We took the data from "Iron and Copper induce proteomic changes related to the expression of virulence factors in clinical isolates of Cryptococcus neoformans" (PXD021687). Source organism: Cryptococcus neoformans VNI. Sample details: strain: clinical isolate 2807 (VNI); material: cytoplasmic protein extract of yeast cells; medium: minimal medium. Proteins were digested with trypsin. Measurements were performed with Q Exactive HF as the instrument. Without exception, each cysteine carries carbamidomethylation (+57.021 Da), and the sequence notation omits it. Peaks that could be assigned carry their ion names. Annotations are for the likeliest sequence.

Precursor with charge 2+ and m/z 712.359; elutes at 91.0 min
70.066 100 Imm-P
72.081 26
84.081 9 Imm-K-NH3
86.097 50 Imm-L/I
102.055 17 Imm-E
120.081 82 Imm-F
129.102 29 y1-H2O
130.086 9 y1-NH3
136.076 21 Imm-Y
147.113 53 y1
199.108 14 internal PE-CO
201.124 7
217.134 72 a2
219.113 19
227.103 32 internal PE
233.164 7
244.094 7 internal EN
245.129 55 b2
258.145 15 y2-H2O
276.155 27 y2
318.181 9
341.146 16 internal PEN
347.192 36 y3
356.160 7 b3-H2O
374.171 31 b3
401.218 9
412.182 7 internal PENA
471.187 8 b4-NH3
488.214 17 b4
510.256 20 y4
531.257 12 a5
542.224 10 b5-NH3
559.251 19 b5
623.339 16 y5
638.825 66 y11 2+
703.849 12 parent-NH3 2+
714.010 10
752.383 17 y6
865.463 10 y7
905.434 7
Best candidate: FPENALELYAEK [very strong, 99%]
PTMs: none
Chemical formula: C66H98N14O21
Monoisotopic mass: 1422.7031 Da
Intensity explained: 90%
Backbone bonds with an ion: 11 of 11
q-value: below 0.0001
Source protein: 40S ribosomal protein S3 (CNAG_00116, J9VD88)
Location: 81-92
Taxon: Cryptococcus neoformans
Observed mass: 1422.703 Da
Residues whose order the peaks leave open: none